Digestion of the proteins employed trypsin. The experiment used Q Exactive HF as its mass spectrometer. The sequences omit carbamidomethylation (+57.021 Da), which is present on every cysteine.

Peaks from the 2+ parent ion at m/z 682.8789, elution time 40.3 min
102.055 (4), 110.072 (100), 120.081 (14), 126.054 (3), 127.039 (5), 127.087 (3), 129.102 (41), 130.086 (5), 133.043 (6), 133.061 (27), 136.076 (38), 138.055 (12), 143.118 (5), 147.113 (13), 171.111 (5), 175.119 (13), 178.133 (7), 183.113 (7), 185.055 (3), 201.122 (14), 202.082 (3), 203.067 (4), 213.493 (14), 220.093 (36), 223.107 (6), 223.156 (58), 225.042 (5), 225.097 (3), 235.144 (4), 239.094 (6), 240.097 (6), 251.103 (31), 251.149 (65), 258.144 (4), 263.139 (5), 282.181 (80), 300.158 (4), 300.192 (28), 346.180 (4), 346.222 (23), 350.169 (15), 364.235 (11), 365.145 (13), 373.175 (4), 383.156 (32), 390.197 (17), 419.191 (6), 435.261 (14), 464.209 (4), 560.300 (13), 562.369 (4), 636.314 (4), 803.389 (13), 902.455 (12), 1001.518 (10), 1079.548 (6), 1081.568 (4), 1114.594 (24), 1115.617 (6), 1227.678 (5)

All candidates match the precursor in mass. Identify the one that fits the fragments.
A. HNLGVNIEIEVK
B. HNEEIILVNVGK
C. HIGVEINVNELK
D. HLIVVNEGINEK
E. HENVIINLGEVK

The answer is D. Match counts for b and y ions: 3 for A, 2 for B, 4 for C, 11 for D and 3 for E.

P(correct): 99%
Ions assigned: imm. E at 102.055 | imm. H at 110.072 | y1-H2O at 129.102 | y1-NH3 at 130.086 | internal GI-CO at 143.118 | y1 at 147.113 | internal GI at 171.111 | a2 at 223.156 | b2 at 251.149 | y2-H2O at 258.144 | b3-H2O at 346.222 | b3 at 364.235 | y3-NH3 at 373.175 | y3 at 390.197 | y5 at 560.300 | b5 at 562.369 | y7 at 803.389 | y8 at 902.455 | y9 at 1001.518 | y10 at 1114.594 | y11 at 1227.678